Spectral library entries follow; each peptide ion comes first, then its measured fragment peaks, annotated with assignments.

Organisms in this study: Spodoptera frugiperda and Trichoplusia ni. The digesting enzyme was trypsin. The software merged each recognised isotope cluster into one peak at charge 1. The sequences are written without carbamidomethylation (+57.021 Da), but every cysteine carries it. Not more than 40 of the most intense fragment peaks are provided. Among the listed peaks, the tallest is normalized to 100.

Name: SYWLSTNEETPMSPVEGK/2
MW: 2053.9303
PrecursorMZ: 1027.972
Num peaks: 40
159.092 96 imm W
178.235 3
187.087 2
204.134 14 y2
223.108 20 a2
251.103 15 b2
255.151 2
272.176 14 internal-WL-CO
284.161 4 internal-SPV
300.171 7 internal-WL
315.167 9 y3-H2O
316.133 8 internal-PMS
326.171 7 internal-PVE
333.177 15 y3
350.152 6 internal-YW
369.193 4
392.162 6
413.203 2 internal-SPVE
437.183 49 b3
511.290 6 y5-H2O
512.257 7 internal-PMSPV
529.299 77 y5
550.264 12 b4
616.331 39 y6
641.299 7 internal-PMSPVE
747.359 3
826.410 7 y8-H2O
844.424 100 y8
945.473 34 y9
1056.497 6 y10-H2O
1074.517 13 y10
1203.570 10
1317.601 18 y12
1418.645 21 y13
1470.654 2
1487.664 6 y14-H2O
1488.638 5
1505.682 33 y14
1506.666 12
1618.756 12 y15
Probability correct: 99%

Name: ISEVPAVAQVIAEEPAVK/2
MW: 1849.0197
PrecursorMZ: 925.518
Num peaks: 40
169.097 16 internal-PA
183.113 14 b2-H2O
201.124 11 b2
217.082 5 internal-SE
268.166 21 internal-VPA
299.172 5 internal-VAQ
312.155 47 b3-H2O
316.149 10 internal-SEV
330.166 23 b3
331.200 19
339.203 7 internal-PAVA
401.240 9 a4
414.272 29 y4
429.235 7 b4
467.261 14 internal-PAVAQ
503.249 4
525.308 4 y5-H2O
543.315 6 y5
566.330 18 internal-PAVAQV
672.354 8 y6
679.414 10
711.401 11 y14 2+
743.393 20 y7
750.457 7
856.480 23 y8
879.495 10
955.543 16 y9
1008.517 23
1066.586 4 y10-NH3
1083.601 7 y10
1121.568 5
1154.641 39 y11
1234.666 4
1253.717 12 y12
1324.748 7 y13
1347.732 5
1404.770 6 y14-NH3
1421.801 100 y14
1519.785 37
1849.974 48
Probability correct: 99%

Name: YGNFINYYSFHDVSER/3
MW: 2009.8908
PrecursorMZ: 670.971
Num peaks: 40
120.081 9 imm F
129.102 13
136.076 100 imm Y
147.390 11
147.397 14
169.097 7
172.071 8 internal-GN
175.119 12 y1
221.091 11 b2
228.135 13 internal-IN
234.124 7
249.975 6
250.119 8 internal-NY-CO
261.157 10
278.115 8 internal-NY
297.192 39
311.071 6
319.142 10 internal-GNF
328.188 25
335.135 21 b3
371.680 10 y6 2+
375.204 8 internal-NFI
429.247 81
490.261 23 y4
526.218 8
536.009 8
570.268 11 y9 2+
605.291 21 y5
709.315 10
709.802 7
742.350 25 y6
765.353 25 y12 2+
772.439 35
889.413 13 y7
976.448 46 y8
1139.510 46 y9
1302.572 18 y10
1303.598 13
1416.604 9 y11
1417.623 22
Probability correct: 99%

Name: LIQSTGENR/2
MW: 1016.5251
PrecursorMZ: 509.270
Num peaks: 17
128.836 2
131.441 3
135.348 2
158.106 3
167.164 3
178.235 11
199.181 50 a2
227.176 11 b2
289.161 10 y2
344.392 4
378.478 3
475.226 11 y4
576.274 12 y5
663.303 58 y6
773.357 38 y7-H2O
774.340 18 y7-NH3
791.364 100 y7
Probability correct: 99%